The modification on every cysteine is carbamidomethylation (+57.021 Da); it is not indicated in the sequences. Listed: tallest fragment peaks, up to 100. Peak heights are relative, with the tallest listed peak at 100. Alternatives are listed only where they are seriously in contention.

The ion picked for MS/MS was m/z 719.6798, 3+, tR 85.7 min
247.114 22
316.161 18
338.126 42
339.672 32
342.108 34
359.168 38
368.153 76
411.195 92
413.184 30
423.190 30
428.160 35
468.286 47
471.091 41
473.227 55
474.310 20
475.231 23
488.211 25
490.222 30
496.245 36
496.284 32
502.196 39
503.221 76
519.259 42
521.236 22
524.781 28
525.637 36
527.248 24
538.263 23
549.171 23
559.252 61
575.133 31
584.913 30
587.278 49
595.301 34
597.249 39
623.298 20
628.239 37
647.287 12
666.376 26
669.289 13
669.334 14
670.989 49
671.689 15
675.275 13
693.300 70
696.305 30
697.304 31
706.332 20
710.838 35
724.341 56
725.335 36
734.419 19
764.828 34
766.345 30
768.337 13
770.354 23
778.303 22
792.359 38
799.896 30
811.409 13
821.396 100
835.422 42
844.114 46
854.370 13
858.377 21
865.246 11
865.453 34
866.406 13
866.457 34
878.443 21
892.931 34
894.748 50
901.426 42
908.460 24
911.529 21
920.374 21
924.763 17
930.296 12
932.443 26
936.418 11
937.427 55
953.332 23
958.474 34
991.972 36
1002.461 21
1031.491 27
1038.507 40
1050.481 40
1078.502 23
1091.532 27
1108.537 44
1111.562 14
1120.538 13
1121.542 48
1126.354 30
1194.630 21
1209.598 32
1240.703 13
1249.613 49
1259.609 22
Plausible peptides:
- [Acetyl]-SNPFAHIVEALDPNNPDHK 0.99
Calculated mass: 2156.0287 Da
Error: -5.1 ppm
Intensity explained: 25%
Backbone bonds with an ion: 11 of 18
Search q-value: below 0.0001
Measured neutral mass: 2156.018 Da
Order not shown by the fragments: S1-F4, I7-V8, P16-D17, H18-K19
Ions assigned:
359.168 → internal NPF
411.195 → y7^2
488.211 → b4
496.245 → y4
519.259 → b9^2
559.252 → b5
696.305 → b6
706.332 → y6-H2O
724.341 → y6
792.359 → b7-NH3
799.896 → y14^2
821.396 → y7
835.422 → y15^2
908.460 → b8
936.418 → y8
937.427 → b17^2
1031.491 → y9-H2O
1091.532 → b10-NH3
1108.537 → b10
1120.538 → y10

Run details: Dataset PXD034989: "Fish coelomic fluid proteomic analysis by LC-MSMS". Proteins were cut into peptides with trypsin. Instrument of acquisition: timsTOF Pro.